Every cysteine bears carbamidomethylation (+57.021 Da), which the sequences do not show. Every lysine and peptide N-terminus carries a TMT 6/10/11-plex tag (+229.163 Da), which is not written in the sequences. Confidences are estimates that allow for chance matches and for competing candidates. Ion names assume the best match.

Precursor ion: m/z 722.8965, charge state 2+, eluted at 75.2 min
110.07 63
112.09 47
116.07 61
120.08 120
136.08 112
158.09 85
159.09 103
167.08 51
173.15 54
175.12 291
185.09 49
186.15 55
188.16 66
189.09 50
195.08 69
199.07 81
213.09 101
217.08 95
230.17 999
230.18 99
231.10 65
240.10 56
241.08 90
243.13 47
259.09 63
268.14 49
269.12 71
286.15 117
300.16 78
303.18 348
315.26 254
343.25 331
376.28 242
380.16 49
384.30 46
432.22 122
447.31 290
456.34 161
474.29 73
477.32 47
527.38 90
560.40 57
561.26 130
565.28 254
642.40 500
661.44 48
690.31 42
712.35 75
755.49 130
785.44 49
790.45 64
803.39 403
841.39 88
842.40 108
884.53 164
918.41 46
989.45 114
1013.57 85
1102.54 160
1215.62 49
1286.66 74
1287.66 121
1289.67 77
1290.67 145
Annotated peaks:
mz,ion
175.12,y1 +R
303.18,y2 +Q
432.22,y3 +E
561.26,y4 +E
690.31,y5 +E
803.39,y6 +L
918.41,y7 +D
989.45,y8 +A
1102.54,y9 +I
343.25,b1 +I
456.34,b2 +I
527.38,b3 +A
642.40,b4 +D
755.49,b5 +L
884.53,b6 +E
1013.57,b7 +E
158.09,y1-NH3
286.15,y2-NH3
315.26,a1
231.10,EE-CO internal
241.08,EE-H2O internal
243.13,LE internal
259.09,EE internal
300.16,IAD internal
112.09,immonium R-NH3
230.17,tag ion
Match: IIADLEEEQR
P(correct): 99%
Mods: only the fixed ones; Chemical formula: C59[13C]4H106N15[15N]O22; Error: +0.9 ppm; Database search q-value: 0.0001; Organism: Homo sapiens; Measured neutral mass: 1443.778 Da; Stretches of unproven order: none
Probable second peptide in the scan: GYDFESETDTETIAK (3+, m/z 722.03): y1 376.28, y2 447.31, y3 560.40, b3 565.28, y4 661.44, b4 712.35, b5 841.39

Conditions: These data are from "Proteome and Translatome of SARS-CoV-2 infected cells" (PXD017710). Sample from Homo sapiens. Conditions of this sample: run type: fraction series; material: cells; fraction: 1. Cleavage enzyme: trypsin. Note that the data were acquired on Q Exactive HF with HCD fragmentation.